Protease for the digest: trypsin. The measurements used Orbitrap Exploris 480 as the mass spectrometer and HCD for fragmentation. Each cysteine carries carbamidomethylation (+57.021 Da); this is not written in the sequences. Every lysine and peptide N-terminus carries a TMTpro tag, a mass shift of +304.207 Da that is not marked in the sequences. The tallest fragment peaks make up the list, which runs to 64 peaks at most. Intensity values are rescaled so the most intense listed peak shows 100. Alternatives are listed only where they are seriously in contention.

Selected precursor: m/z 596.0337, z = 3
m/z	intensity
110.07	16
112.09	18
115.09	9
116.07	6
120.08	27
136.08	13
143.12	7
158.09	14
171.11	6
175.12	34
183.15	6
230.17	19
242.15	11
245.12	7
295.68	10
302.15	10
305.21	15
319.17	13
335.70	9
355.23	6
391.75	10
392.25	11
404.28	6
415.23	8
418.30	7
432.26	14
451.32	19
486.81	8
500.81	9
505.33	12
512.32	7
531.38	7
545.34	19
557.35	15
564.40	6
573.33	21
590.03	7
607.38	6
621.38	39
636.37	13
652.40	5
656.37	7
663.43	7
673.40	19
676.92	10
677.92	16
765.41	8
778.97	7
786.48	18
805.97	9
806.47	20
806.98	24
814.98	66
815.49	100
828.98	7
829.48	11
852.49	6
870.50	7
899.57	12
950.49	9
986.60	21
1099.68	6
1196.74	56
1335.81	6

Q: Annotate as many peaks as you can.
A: 175.12 = y1 +R, 319.17 = y3 +GS, 432.26 = y4 +L, 545.34 = y5 +L, 673.40 = y6 +Q, 786.48 = y7 +L, 899.57 = y8 +L, 986.60 = y9 +S, 1099.68 = y10 +L, 1196.74 = y11 +P, 676.92 = y12²⁺ +R, 295.68 = b2²⁺ +ER, 500.81 = b6²⁺, 557.35 = b7²⁺ +L, 621.38 = b8²⁺ +Q, 677.92 = b9²⁺ +L, 158.09 = y1-NH3, 245.12 = y2-NH3, 302.15 = y3-NH3, 415.23 = y4-NH3, 656.37 = y6-NH3, 1335.81 = y12-NH3, 573.33 = b2-NH3, 335.70 = b3-NH3²⁺, 391.75 = b4-H2O²⁺, 870.50 = b5-NH3, 590.03 = p-H2O³⁺, 143.12 = int(LG-CO), 171.11 = int(LG), 242.15 = int(LQ), 355.23 = int(LLQ), 652.40 = int(PLSLLQ), 112.09 = Imm-R-NH3, 305.21 = intact tag

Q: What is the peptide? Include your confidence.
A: ERPLSLLQLLGSR, very strong

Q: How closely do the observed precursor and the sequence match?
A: Since the calculated m/z is 596.0338, the error works out to -0.2 ppm.

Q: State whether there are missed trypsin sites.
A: No.

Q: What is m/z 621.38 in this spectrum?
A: m/z 621.38 is b8²⁺: the first 8 residues (ERPLSLLQ), charge 2+.